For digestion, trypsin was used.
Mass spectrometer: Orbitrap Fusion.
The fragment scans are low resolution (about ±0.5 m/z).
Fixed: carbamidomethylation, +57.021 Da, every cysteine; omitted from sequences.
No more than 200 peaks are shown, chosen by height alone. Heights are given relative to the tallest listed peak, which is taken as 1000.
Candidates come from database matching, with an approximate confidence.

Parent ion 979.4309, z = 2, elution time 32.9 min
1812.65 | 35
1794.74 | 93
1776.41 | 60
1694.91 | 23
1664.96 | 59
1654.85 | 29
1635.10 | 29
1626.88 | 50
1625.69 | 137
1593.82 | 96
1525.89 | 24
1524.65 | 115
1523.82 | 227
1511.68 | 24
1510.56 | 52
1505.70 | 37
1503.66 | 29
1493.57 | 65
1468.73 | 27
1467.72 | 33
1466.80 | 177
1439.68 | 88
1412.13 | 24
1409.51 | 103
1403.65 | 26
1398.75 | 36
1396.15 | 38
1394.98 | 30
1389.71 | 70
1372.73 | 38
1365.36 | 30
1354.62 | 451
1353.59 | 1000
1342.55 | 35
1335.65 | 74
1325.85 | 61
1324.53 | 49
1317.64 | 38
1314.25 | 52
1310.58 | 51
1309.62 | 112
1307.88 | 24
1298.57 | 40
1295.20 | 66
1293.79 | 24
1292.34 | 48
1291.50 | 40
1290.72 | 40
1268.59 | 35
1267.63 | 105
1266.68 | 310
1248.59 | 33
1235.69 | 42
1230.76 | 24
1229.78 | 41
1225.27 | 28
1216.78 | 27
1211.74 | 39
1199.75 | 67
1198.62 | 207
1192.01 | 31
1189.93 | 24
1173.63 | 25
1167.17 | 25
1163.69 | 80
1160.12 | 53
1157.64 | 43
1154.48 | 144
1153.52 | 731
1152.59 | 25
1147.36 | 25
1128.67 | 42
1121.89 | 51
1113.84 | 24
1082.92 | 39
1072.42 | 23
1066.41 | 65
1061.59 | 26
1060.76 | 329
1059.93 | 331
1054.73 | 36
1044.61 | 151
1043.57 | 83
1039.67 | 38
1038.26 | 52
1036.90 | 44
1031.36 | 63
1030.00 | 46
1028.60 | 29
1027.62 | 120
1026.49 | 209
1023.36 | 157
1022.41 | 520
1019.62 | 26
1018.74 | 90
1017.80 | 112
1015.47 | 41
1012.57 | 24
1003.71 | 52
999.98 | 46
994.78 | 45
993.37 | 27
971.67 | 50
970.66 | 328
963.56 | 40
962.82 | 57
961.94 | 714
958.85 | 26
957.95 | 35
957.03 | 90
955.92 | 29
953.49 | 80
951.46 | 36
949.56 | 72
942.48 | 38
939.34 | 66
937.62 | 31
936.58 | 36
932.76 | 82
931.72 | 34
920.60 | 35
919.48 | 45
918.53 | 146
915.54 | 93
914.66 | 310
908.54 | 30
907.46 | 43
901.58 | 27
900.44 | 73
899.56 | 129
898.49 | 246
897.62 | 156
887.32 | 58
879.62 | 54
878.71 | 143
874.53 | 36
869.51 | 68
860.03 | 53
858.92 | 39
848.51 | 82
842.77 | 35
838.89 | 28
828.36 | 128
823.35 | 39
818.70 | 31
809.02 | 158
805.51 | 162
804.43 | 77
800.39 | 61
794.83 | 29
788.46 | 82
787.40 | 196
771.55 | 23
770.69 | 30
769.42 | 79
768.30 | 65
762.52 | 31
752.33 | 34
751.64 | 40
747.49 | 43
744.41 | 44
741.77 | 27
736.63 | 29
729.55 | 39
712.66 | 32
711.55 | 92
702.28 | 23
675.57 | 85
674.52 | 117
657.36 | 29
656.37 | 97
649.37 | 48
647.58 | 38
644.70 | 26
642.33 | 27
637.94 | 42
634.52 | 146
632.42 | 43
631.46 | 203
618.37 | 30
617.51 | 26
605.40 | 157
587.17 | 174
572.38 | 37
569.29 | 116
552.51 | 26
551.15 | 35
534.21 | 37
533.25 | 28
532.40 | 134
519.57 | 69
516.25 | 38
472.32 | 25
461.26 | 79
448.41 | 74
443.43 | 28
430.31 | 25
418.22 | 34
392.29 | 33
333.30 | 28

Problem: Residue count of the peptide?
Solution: Length: 18 residues.

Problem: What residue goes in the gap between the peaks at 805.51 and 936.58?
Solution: The two peaks differ by 131.07; this matches methionine (M), residue mass 131.04.

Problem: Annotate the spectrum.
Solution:
y3 +GEK: 333.30
y4 +D: 448.41
y6 +DA: 634.52
y7 +I: 747.49
y8 +C: 907.46
y9 +D: 1022.41
y10 +M: 1153.52
y11 +L: 1266.68
y12 +S: 1353.59
y13 +I: 1466.80
y14 +G: 1523.82
y16²⁺ +TM: 878.71
b6: 605.40
b8 +SL: 805.51
b9 +M: 936.58
b11 +DC: 1211.74
b13 +ID: 1439.68
b15 +AD: 1625.69
y11-H2O: 1248.59
y12-H2O: 1335.65
y14-H2O: 1505.70
b7-H2O: 674.52
b8-H2O: 787.40
b9-H2O: 918.53
precursor-H2O²⁺: 970.66
b8-H2O+i: 788.46
b9-H2O+i: 919.48
y9+i: 1023.36
y10+i: 1154.48
y11+i: 1267.63
y12+i: 1354.62
y13+i: 1467.72
y14+i: 1524.65
b15+i: 1626.88

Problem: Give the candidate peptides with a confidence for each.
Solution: TTTMGISLMDCIDADGEK, probability 99%

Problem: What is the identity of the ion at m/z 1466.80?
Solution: The ion observed at m/z 1466.80 is y13. It represents the last 13 residues (ISLMDCIDADGEK), charge 1+.

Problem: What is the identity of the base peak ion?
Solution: Peak m/z 1353.59 -> y12: the last 12 residues (SLMDCIDADGEK), charge 1+.

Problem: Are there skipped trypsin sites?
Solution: No missed sites.

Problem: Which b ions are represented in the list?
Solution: b6, b8, b9, b11, b13 and b15.